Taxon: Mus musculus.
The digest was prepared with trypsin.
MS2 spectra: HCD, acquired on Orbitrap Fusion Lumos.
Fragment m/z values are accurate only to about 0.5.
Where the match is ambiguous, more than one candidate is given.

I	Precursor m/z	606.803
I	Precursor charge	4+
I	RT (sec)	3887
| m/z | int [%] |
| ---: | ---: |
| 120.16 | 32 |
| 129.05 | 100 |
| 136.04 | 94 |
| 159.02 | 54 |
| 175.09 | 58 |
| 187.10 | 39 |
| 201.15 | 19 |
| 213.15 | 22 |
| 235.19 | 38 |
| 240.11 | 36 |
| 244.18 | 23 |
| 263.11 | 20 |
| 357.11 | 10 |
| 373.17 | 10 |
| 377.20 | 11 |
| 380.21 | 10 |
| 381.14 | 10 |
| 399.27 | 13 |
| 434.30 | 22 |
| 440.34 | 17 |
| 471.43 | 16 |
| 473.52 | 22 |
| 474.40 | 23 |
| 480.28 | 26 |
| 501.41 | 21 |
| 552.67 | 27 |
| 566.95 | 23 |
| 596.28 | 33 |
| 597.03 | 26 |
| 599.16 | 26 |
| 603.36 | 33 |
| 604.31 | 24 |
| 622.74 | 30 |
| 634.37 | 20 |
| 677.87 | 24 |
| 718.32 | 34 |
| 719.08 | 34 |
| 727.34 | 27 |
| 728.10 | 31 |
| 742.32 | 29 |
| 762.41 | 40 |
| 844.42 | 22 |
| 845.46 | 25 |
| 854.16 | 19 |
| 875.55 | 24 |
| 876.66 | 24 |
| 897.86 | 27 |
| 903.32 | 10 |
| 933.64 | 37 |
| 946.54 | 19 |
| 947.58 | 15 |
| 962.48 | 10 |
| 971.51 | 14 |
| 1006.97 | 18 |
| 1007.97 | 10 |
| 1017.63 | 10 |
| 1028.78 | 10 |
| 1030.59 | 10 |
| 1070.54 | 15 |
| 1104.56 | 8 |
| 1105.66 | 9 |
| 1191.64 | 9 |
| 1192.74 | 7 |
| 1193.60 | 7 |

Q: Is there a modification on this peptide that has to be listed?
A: No modifications to list.

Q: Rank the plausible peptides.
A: {"EKPGPLDFDAYSSAALQEAMKR": 0.99}

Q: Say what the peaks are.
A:
* 175.09 = y1
* 434.30 = y3
* 634.37 = y5
* 762.41 = y6
* 875.55 = y7
* 946.54 = y8
* 1017.63 = y9
* 1104.56 = y10
* 1191.64 = y11
* 596.28 = y11 2+
* 677.87 = y12 2+
* 844.42 = y15 2+
* 1006.97 = y18 2+
* 1070.54 = b10
* 240.11 = b2-H2O
* 971.51 = a9
* 120.16 = immonium F
* 136.04 = immonium Y
* 1192.74 = y11 isotope